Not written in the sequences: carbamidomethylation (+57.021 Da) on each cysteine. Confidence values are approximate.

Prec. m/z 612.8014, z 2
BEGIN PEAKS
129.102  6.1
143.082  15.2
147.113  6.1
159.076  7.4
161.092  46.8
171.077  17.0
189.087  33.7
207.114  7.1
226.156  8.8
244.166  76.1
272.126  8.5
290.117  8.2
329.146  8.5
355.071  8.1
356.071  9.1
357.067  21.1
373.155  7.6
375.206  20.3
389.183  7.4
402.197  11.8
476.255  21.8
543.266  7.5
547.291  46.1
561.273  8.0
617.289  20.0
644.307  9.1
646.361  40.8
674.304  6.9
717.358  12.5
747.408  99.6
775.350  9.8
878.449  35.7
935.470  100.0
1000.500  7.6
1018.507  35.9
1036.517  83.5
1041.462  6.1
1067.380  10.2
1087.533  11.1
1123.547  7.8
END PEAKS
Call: TSTGMTVATMPK
Confidence: high
Mods: none
Elemental formula: C50H89N13O18S2
Precursor error: -0.6 ppm
Explained intensity: 79%
Backbone bonds with an ion: 11 of 11
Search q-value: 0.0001
Measured neutral mass: 1223.588 Da
Matched peaks: y1 at 147.11 | y2 at 244.17 | y3 at 375.21 | y4 at 476.26 | y5 at 547.29 | y6 at 646.36 | y7 at 747.41 | y8 at 878.45 | y9 at 935.47 | y10 at 1036.52 | y11 at 1123.55 | b2 at 189.09 | y1-H2O at 129.10 | y2-H2O at 226.16 | y10-H2O at 1018.51 | b2-H2O at 171.08 | b3-H2O at 272.13 | b4-H2O at 329.15 | a2 at 161.09 | internal TG at 159.08 | internal TGM at 290.12 | internal GMTV at 389.18

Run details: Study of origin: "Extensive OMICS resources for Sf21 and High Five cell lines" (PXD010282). The study's record names Spodoptera frugiperda and Trichoplusia ni. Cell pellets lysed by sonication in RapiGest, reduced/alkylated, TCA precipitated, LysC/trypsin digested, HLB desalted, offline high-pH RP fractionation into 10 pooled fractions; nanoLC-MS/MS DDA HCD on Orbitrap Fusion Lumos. The sample: strain: High Five; material: cells; extract: tryptic peptides, high pH reversed-phase prefractionated; method: MaxQuant Andromeda peak list, HCD FTMS. Digestion of the proteins employed trypsin. Note that fragments of known charge are reported as if singly charged.